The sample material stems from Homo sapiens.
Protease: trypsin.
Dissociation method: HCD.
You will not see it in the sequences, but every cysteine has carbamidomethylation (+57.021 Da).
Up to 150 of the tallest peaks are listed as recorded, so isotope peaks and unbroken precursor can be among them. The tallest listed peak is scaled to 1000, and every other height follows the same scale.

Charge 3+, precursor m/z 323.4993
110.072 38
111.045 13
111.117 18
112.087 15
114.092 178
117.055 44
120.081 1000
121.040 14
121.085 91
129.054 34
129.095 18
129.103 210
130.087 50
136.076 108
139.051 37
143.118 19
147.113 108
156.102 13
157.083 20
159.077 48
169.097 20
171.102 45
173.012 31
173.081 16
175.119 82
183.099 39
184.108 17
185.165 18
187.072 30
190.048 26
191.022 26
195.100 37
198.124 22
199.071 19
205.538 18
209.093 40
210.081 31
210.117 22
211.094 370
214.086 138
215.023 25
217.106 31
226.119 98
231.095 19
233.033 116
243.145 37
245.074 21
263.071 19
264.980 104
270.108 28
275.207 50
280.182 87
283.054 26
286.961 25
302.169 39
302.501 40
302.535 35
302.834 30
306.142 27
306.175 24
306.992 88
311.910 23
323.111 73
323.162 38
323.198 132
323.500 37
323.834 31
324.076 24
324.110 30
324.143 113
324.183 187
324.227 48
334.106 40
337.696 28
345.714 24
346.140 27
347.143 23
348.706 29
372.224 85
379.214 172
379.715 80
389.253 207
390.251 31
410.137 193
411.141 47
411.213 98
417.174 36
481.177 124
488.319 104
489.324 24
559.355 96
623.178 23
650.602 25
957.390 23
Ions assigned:
- 120.08: immonium F
- 121.09: immonium F+i
- 129.10: y1-H2O
- 130.09: y1-NH3
- 147.11: y1
- 159.08: int DA-CO
- 187.07: int DA
- 243.15: int NK
- 263.07: int M[Oxidation]D
- 275.21: y2
- 280.18: y5^2
- 302.17: precursor-CH4SO^3
- 302.50: precursor-CH4SO^3+i
- 302.83: precursor-CH4SO^3+2i
- 323.50: precursor^3
- 323.83: precursor^3+i
- 334.11: int M[Oxidation]DA
- 337.70: y6^2
- 346.14: b3-CH4SO
- 372.22: y3-NH3
- 379.21: y7-CH4SO^2
- 379.72: y7-CH4SO^2+i
- 389.25: y3
- 410.14: b3
- 411.14: b3+i
- 411.21: y7^2
- 417.17: b4-CH4SO
- 481.18: b4
- 488.32: y4
- 489.32: y4+i
- 559.36: y5
Interpretation: FM[Oxidation]DAVNKK [near certain]
Modifications: oxidation on M2
Calculated monoisotopic mass: 967.4797 Da
Share of listed intensity explained: 51%
Bonds covered: 7 of 7
From protein: Histone-lysine N-methyltransferase SETDB1 (SETDB1, Q15047)
Position in protein: 167-174
Species: Homo sapiens